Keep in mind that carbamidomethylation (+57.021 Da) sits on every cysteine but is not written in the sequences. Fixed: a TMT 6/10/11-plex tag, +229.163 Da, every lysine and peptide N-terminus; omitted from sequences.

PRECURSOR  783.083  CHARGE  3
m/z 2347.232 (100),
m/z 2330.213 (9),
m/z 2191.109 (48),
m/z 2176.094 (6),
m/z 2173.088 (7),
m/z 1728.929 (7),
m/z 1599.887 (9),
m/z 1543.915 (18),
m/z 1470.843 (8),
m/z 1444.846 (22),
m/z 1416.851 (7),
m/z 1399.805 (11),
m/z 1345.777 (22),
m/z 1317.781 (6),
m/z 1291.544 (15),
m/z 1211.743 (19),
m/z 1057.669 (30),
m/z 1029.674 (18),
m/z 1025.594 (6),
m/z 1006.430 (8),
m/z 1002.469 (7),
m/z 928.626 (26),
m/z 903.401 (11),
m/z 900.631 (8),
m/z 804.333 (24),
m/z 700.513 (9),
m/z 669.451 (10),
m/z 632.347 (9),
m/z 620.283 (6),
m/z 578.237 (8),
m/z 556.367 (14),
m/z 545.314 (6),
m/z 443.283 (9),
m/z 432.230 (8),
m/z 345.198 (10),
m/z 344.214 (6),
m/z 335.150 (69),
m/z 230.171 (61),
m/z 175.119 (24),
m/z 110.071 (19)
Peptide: DSISIENKVVPENCER - 98%
Theoretical neutral mass: 2346.2255 Da
Bonds covered: 9 of 15
Protein's organism: Homo sapiens
Precursor neutral mass: 2346.227 Da
Order taken from the database: I5-K8, P11-E12, N13-E15
Fragment matches: 175.119 [y1], 578.237 [y4], 804.333 [y6], 903.401 [y7], 1002.469 [y8], 345.198 [b1], 432.230 [b2], 545.314 [b3], 632.347 [b4], 1345.777 [b8], 1444.846 [b9], 1543.915 [b10], 1317.781 [a8], 1416.851 [a9], 2347.232 [parent], 230.171 [cleaved tag]

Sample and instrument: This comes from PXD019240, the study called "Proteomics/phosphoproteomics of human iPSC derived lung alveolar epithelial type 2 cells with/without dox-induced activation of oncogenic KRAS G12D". organism=Homo sapiens. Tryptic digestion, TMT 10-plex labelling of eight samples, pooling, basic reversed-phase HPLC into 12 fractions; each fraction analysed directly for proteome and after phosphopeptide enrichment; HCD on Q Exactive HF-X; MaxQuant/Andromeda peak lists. Conditions of this sample: strain: iPSC line with NKX2-1 GFP and SFTPC tdTomato reporters; material: iPSC-derived alveolar epithelial type 2 cells; genotype: doxycycline-inducible KRAS G12D in AAVS1; extract: whole proteome; tmt mix: doxycycline vs vehicle. The peptides result from digestion with trypsin. Note that the instrument was Q Exactive HF-X. Fragment m/z values are singly charged equivalents where a charge could be assigned, and as recorded otherwise.